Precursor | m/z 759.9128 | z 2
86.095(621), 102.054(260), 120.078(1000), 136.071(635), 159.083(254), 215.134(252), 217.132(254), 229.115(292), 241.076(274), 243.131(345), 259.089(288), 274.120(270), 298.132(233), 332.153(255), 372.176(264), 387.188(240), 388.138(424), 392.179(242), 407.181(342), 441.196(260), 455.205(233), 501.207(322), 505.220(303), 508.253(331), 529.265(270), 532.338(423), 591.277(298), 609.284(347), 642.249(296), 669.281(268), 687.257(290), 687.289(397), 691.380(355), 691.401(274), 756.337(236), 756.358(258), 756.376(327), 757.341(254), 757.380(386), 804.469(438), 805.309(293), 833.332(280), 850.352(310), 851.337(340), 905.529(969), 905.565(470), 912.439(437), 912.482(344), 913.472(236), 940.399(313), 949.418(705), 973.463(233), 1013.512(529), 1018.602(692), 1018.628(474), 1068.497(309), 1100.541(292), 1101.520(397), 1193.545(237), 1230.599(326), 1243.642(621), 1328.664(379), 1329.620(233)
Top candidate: EEEIITLQQFLR (prob. 0.99)
Mods: none; Chemical formula: C68H111N17O22; Monoisotopic mass: 1517.8090 Da; Share of listed intensity explained: 23%; Bonds covered: 6 of 11; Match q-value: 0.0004; Source protein: Zinc finger protein basonuclin-2 (BNC2, Q6ZN30); Neutral mass: 1517.811 Da
Explained peaks: 120.078 is imm. F, 905.529 is y_7+, 1018.602 is y_8+, 86.095 is imm. L/I, 804.469 is y_6+, 388.138 is b_3+, 691.380 is y_5+, 259.089 is b_2+, 372.176 is int EEI, 102.054 is a_1+

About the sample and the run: The analysed material came from Homo sapiens. Recorded for this sample: material: induced pluripotent stem cells; strain: 32R1-P32. Proteolysis was carried out with trypsin. Tandem mass spectra were obtained on TripleTOF 5600.